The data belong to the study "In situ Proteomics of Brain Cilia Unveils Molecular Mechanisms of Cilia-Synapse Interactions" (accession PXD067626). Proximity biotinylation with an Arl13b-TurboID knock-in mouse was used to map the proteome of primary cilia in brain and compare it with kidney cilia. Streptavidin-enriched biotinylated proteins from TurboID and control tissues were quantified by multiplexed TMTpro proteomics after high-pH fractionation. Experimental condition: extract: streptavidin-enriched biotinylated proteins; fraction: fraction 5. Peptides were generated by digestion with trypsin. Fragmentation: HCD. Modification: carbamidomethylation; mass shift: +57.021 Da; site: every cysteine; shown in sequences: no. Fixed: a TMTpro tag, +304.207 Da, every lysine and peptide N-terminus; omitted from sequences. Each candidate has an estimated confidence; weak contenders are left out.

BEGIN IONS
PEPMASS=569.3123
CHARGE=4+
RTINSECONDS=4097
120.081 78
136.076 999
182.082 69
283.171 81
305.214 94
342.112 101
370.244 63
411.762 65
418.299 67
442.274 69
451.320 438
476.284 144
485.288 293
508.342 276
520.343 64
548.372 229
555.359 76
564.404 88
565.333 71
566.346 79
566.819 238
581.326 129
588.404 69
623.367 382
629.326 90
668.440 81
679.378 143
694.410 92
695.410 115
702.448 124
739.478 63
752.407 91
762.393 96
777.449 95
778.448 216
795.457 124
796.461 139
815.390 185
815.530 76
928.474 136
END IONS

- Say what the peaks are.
  451.32 [y1] | 508.34 [y2] | 623.37 [y3] | 752.41 [y4] | 442.27 [b1] | 555.36 [b2] | 668.44 [b3] | 739.48 [b4] | 370.24 [b4(2+)] | 485.29 [b6(2+)] | 566.82 [b7(2+)] | 411.76 [b5-H2O(2+)] | 476.28 [b6-H2O(2+)] | 136.08 [imm. Y] | 305.21 [cleaved tag]

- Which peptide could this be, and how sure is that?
  HIIATEYLNYEDGK - 99%

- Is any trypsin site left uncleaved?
  None were missed.